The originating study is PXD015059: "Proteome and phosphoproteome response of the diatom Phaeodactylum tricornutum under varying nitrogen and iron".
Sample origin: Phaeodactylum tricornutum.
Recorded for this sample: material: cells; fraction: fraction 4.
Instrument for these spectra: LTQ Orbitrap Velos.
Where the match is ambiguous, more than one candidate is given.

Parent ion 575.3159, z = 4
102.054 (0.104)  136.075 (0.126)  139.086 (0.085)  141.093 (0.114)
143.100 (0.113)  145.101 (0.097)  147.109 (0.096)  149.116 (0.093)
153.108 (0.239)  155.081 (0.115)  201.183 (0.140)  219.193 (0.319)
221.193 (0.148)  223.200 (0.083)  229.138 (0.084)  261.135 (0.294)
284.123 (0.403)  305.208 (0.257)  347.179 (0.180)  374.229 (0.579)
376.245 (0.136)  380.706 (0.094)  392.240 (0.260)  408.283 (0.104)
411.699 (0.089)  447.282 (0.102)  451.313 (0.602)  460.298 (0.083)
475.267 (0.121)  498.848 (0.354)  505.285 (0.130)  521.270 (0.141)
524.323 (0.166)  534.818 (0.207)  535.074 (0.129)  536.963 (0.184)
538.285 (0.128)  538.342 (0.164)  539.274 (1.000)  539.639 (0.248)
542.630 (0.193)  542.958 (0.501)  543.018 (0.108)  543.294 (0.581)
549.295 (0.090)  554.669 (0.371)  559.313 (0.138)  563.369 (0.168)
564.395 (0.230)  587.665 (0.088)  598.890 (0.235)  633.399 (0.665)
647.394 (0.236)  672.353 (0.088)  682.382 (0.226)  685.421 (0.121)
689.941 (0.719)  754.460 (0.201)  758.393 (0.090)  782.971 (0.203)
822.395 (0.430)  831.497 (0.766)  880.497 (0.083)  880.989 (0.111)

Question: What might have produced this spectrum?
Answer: [iTRAQ8plex]-SM[Oxidation]PGEIS[Phospho]AEK[iTRAQ8plex]LK[iTRAQ8plex] [99%]

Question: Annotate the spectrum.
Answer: E immonium 102.05 | internal PG 155.08 | internal PGE 284.12 | intact tag 305.21 | b1+ 392.24 | y1+ 451.31 | y3++ 498.85 | b2+ 539.27 | parent-CH4SO++++ 559.31 | y4++ 563.37 | y2+ 564.40 | y5++ 598.89 | y6-H3PO4++ 633.40 | y6++ 682.38 | y7-H3PO4++ 689.94 | y8-H3PO4++ 754.46 | b5-CH4SO+ 758.39 | y9-H3PO4++ 782.97 | b5+ 822.40 | y10-H3PO4++ 831.50

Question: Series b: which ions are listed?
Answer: b1, b2 and b5.

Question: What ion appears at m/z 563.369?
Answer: That peak, m/z 563.369, is y4++: the last 4 residues (EKLK), charge 2+.